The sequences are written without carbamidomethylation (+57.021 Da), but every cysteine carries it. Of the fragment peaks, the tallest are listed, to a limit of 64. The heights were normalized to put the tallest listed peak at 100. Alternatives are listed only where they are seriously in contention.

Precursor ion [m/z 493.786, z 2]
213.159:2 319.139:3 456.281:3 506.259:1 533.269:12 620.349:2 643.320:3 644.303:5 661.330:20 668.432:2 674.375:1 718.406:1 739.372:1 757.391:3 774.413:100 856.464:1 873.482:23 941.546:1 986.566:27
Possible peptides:
1. IVLQK[hydroxyisobutyryl]YH [possible]
2. IVIQK[hydroxyisobutyryl]YH [possible]
Leucine and isoleucine cannot be told apart here.
Interpreted peaks, assuming the first:
213.159 2 b2
319.139 3 y2
456.281 3 int LQK[hydroxyisobutyryl]
506.259 1 int QK[hydroxyisobutyryl]Y
533.269 12 y3
620.349 2 none
643.320 3 y4-H2O
644.303 5 y4-NH3
661.330 20 y4
668.432 2 b5
674.375 1 none
718.406 1 none
739.372 1 none
757.391 3 y5-NH3
774.413 100 y5
856.464 1 none
873.482 23 y6
941.546 1 none
986.566 27 p

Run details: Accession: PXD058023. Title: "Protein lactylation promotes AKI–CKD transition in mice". Sample source (organism): Mus musculus. Sample details: material: kidney. Proteolysis: trypsin. The spectra were recorded on timsTOF Pro. Fragment m/z values are singly charged equivalents where a charge could be assigned, and as recorded otherwise.